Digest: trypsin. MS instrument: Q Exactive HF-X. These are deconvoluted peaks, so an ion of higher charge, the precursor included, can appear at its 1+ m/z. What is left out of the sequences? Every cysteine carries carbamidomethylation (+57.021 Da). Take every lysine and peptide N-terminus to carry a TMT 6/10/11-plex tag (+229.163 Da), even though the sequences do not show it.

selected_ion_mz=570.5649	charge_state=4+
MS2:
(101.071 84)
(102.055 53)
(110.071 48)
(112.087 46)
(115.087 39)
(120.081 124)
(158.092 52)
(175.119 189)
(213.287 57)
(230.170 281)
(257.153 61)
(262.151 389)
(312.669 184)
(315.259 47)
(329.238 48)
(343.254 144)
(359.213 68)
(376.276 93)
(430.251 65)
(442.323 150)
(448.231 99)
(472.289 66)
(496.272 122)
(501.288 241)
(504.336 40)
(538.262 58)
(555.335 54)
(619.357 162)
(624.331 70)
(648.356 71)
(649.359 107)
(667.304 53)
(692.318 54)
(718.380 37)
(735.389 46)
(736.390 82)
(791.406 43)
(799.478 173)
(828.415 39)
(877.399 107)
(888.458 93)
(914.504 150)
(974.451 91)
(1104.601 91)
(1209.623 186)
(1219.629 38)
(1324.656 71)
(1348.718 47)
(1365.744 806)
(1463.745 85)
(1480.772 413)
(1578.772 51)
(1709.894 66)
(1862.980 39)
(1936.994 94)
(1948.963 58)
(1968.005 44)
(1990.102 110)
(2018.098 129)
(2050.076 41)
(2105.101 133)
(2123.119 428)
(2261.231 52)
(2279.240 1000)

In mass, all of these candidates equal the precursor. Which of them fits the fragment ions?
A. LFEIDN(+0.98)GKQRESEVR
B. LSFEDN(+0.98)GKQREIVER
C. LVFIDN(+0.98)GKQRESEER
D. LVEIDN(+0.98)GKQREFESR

Answer: D (LVEIDN(+0.98)GKQREFESR). The b and y ions that match come to 5 for A, 4 for B, 5 for C and 12 for D.

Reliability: confident
Fragment annotation: 101.071 (imm(Q)), 102.055 (imm(E)), 112.087 (imm(R-NH3)), 120.081 (imm(F)), 158.092 (y1-NH3+), 175.119 (y1+), 230.170 (whole tag), 262.151 (y2+), 315.259 (a1+), 343.254 (b1+), 442.323 (b2+), 538.262 (y4+), 667.304 (y5+), 799.478 (b5+), 914.504 (b6+), 1348.718 (y9-NH3+), 1365.744 (y9+), 1463.745 (y10-NH3+), 1480.772 (y10+), 1578.772 (y11-NH3+), 1936.994 (y14+), 1990.102 (a13+), 2018.098 (b13+), 2279.240 (p+)